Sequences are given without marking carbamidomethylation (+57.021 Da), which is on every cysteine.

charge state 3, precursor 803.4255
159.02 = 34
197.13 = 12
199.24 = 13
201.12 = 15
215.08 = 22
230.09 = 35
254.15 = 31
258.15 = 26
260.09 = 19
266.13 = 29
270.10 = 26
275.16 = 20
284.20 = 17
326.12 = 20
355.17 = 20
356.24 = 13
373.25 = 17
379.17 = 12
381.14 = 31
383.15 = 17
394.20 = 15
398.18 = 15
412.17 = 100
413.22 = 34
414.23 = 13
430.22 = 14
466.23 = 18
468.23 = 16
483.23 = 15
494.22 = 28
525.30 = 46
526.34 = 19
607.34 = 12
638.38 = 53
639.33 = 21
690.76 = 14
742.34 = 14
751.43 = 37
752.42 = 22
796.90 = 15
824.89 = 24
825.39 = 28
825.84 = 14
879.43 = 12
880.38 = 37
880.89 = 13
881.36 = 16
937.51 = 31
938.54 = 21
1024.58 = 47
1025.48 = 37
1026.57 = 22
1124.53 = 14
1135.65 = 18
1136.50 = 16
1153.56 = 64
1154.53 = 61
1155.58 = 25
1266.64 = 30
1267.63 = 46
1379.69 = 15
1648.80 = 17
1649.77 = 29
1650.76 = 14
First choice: ASLTGAMQGPDLIESWLLLHQK 99%
Formula: C108H174N28O32S
Precursor mass error: -1.0 ppm
Explained intensity: 53%
Backbone bonds with an ion: 14 of 21
Organism: Trichodesmium erythraeum
Measured neutral mass: 2407.255 Da
Order not fixed by the main ion series: A1-T4, A6-Q8, P10-D11, Q21-K22
Peak identities:
275.16 → y2
412.17 → y3
525.30 → y4
638.38 → y5
751.43 → y6
937.51 → y7
1024.58 → y8
1153.56 → y9
1266.64 → y10
1379.69 → y11
690.76 → y11++
796.90 → y13++
1648.80 → y14
825.39 → y14++
373.25 → b4
430.22 → b5
258.15 → y2-NH3
394.20 → y3-H2O
1135.65 → y9-H2O
254.15 → b3-H2O
355.17 → b4-H2O
483.23 → b6-H2O
742.34 → b8-H2O
1124.53 → b12-H2O
413.22 → y3 iso1
526.34 → y4 iso1
639.33 → y5 iso1
752.42 → y6 iso1
938.54 → y7 iso1
1025.48 → y8 iso1

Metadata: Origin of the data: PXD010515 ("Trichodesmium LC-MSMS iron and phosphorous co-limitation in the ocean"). Derived from Trichodesmium erythraeum IMS101. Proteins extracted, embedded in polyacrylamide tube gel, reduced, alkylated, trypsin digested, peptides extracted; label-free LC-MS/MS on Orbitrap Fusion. Digestion enzyme: trypsin. Measurements were performed with Orbitrap Fusion as the instrument. Expect fragment mass errors of up to 0.5 m/z.